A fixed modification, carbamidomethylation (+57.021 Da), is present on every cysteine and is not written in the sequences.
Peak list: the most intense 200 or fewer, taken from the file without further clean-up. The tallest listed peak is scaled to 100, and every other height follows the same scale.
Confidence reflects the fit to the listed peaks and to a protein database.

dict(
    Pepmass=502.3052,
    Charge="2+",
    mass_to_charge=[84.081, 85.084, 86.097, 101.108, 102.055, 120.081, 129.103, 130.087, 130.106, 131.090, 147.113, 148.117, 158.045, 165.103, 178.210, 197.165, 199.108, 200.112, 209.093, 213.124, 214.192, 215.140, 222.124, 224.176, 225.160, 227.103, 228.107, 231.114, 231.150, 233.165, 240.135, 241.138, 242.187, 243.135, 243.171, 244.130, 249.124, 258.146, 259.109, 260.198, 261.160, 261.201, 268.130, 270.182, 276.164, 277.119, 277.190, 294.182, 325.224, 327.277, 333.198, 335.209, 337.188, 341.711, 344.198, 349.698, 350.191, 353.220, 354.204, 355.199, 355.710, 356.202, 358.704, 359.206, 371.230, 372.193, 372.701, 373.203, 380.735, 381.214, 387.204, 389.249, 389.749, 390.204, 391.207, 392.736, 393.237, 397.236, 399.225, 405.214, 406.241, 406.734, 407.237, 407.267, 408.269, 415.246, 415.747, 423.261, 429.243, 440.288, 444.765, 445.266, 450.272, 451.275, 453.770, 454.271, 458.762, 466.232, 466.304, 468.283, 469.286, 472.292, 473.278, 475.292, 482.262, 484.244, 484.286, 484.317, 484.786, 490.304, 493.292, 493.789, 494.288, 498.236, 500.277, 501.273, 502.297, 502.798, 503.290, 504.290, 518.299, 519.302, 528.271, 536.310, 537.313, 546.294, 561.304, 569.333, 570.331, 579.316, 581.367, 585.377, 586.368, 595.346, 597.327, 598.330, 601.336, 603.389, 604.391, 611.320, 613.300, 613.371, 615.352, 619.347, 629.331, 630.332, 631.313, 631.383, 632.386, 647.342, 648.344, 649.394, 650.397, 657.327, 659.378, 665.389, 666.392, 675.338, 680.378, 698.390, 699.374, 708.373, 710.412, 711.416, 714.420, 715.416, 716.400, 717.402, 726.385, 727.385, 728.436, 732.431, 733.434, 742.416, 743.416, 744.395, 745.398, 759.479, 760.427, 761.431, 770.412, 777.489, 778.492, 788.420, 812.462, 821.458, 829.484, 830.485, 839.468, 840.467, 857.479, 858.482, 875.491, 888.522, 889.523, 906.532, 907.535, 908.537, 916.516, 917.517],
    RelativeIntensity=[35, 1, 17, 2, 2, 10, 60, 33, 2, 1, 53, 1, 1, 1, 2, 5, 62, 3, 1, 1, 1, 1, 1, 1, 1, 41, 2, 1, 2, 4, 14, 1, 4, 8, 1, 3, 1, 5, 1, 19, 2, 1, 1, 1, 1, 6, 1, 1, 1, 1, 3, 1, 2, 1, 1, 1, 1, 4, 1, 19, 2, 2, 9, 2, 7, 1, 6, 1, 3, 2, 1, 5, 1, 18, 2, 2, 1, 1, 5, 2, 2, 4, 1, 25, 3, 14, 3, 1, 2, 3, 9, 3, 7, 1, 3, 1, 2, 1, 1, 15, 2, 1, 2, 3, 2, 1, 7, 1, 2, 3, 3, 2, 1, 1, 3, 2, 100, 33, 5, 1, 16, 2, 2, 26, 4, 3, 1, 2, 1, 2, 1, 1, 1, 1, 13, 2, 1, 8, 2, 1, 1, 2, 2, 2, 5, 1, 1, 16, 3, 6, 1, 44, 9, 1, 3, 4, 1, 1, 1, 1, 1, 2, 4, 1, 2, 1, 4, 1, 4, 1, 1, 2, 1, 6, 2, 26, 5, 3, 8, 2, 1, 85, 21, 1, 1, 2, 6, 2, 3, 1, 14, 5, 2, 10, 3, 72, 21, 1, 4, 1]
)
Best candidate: PQ[+0.9840]KNKFLK
ID confidence: 0.90
Mass error: +9.6 ppm
Explained intensity: 73%
Backbone bonds with an ion: 6 of 7
Peaks accounted for: 502.297 -> parent++ | 777.489 -> y6 | 906.532 -> y7 | 199.108 -> a2 | 129.103 -> y1-H2O | 147.113 -> y1 | 649.394 -> y5 | 227.103 -> b2 | 84.081 -> immonium K-NH3 | 502.798 -> parent++ iso1 | 130.087 -> y1-NH3 | 744.395 -> b6 | 407.267 -> y3 | 907.535 -> y7 iso1 | 778.492 -> y6 iso1 | 355.199 -> b3 | 260.198 -> y2 | 390.204 -> NKF internal | 86.097 -> immonium L/I | 518.299 -> KNKF internal | 857.479 -> b7 | 597.327 -> b5 | 120.081 -> immonium F | 650.397 -> y5 iso1 | 372.701 -> b6++ | 829.484 -> a7 | 745.398 -> b6 iso1 | 503.290 -> NKFL internal | 389.249 -> y6++ | 858.482 -> b7 iso1 | 258.146 -> Q[+0.9840]K internal | 242.187 -> y2-H2O | 726.385 -> b6-H2O | 233.165 -> FL-CO internal | 716.400 -> a6 | 500.277 -> Q[+0.9840]KNK internal | 493.292 -> parent-H2O++ | 200.112 -> a2 iso1 | 380.735 -> y6-NH3++ | 453.770 -> y7++ | 408.269 -> y3 iso1 | 839.468 -> b7-H2O | 579.316 -> b5-H2O | 391.207 -> NKF internal iso1 | 261.160 -> FL internal | 228.107 -> b2 iso1 | 519.302 -> KNKF internal iso1 | 598.330 -> b5 iso1 | 501.273 -> Q[+0.9840]KNK internal iso1 | 101.108 -> immonium K | 493.789 -> parent-H2O++ iso1 | 337.188 -> b3-H2O | 569.333 -> a5 | 130.106 -> y1-H2O iso1 | 830.485 -> a7 iso1 | 356.202 -> b3 iso1 | 429.243 -> b7++ | 389.749 -> y6++ iso1 | 373.203 -> b6++ iso1 | 85.084 -> immonium K-NH3 iso1 | 148.117 -> y1 iso1 | 454.271 -> y7++ iso1 | 717.402 -> a6 iso1 | 908.537 -> y7 iso2 | 261.201 -> y2 iso1 | 727.385 -> b6-H2O iso1 | 276.164 -> KF internal | 504.290 -> NKFL internal iso1 | 131.090 -> y1-NH3 iso1 | 243.171 -> y2-NH3 | 494.288 -> parent-H2O++ iso2 | 209.093 -> b2-H2O | 840.467 -> b7-H2O iso1

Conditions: The sample is from Borreliella burgdorferi. Sample details: run type: fraction series; strain: B31-5A4; extract: total proteome, high pH reversed-phase fractionation; fraction: fraction 12.